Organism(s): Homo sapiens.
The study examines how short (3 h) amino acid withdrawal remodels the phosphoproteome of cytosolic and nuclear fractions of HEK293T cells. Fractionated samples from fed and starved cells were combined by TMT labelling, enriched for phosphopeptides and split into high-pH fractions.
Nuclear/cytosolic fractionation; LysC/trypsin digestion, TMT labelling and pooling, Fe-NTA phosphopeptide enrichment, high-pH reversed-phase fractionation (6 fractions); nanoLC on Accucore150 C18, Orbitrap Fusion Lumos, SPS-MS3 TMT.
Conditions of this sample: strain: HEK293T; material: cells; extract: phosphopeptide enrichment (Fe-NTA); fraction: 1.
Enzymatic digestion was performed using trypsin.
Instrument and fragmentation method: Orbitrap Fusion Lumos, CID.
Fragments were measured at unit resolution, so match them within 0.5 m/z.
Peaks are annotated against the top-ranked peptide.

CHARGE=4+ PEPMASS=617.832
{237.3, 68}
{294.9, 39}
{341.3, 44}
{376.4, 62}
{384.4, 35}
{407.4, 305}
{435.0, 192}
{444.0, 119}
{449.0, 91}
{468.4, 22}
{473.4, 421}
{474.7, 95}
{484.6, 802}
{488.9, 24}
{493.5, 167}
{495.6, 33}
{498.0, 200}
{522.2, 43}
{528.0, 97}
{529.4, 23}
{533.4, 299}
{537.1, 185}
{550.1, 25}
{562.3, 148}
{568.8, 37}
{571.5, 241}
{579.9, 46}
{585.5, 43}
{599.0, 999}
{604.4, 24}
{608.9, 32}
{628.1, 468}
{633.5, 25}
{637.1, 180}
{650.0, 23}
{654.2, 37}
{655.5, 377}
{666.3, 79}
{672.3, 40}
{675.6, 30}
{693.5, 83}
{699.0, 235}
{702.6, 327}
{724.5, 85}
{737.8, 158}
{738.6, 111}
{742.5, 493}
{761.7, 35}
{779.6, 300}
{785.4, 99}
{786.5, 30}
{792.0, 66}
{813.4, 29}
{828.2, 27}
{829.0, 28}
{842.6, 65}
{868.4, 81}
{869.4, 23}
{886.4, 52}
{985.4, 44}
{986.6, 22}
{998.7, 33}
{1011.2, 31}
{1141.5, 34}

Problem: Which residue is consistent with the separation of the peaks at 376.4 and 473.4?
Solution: A residue mass of 97.1, that of proline (P), matches the observed gap of 97.0.

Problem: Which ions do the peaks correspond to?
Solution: 376.4 is y1 +K(+229.16); 473.4 is y2 +P; 237.3 is y2^2+; 813.4 is y5 +PQD; 407.4 is y5^2+; 498.0 is y6^2+ +T(+79.97); 533.4 is y7^2+ +A; 599.0 is y8^2+ +M; 655.5 is y9^2+ +L; 699.0 is y10^2+ +S; 742.5 is y11^2+ +S; 792.0 is y12^2+ +V; 842.6 is y13^2+ +T; 585.5 is b3 +(+229.16)-ILE; 672.3 is b4 +S; 785.4 is b5 +I; 886.4 is b6 +T; 444.0 is b6^2+; 493.5 is b7^2+ +V; 537.1 is b8^2+ +S; 637.1 is b10^2+ +SL; 702.6 is b11^2+ +M; 737.8 is b12^2+ +A; 449.0 is y6-H3PO4^2+; 484.6 is y7-H3PO4^2+; 550.1 is y8-H3PO4^2+; 650.0 is y10-H3PO4^2+; 571.5 is b9-H2O^2+; 628.1 is b10-H2O^2+; 779.6 is b13-H3PO4^2+; 693.5 is y11-H3PO4^2+ or b11-H2O^2+; 786.5 is b5 13C

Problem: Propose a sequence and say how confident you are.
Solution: {"(+229.16)-ILESITVSSLMAT(+79.97)PQDPK(+229.16)": "99%"}